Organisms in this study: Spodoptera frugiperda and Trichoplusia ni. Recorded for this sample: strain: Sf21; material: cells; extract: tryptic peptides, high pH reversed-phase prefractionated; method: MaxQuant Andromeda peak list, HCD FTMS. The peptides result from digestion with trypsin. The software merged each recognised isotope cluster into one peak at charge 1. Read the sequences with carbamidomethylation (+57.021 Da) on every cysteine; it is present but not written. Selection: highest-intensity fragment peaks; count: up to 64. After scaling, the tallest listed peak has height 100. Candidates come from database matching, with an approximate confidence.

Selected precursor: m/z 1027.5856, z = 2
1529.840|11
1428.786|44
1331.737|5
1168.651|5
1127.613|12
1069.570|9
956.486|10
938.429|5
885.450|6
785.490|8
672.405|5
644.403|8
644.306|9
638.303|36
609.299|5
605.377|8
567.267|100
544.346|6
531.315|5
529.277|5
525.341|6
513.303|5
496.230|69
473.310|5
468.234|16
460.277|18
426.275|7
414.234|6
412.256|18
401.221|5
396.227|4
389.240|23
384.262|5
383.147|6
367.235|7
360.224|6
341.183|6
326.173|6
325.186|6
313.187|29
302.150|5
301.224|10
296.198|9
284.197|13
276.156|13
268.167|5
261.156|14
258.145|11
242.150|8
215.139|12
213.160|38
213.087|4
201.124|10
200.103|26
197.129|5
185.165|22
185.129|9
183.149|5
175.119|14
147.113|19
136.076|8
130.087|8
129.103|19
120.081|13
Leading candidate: VLAQITPGFVGADLQALVNK (0.99)
Mods: none
Calculated monoisotopic mass: 2053.1572 Da
Cleavages seen: 13 of 19
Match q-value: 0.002
Peaks accounted for:
120.08 immonium F
129.10 y1-H2O
130.09 y1-NH3
147.11 y1
185.17 a2
213.16 b2
261.16 y2
284.20 b3
302.15 internal PGF
313.19 internal LAQ
360.22 y3
384.26 a4
401.22 internal PGFV
412.26 b4
414.23 internal AQIT
426.28 internal LAQI
473.31 y4
525.34 b5
529.28 internal PGFVGA
544.35 y5
672.41 y6
785.49 y7
1331.74 y13
1428.79 y14
1529.84 y15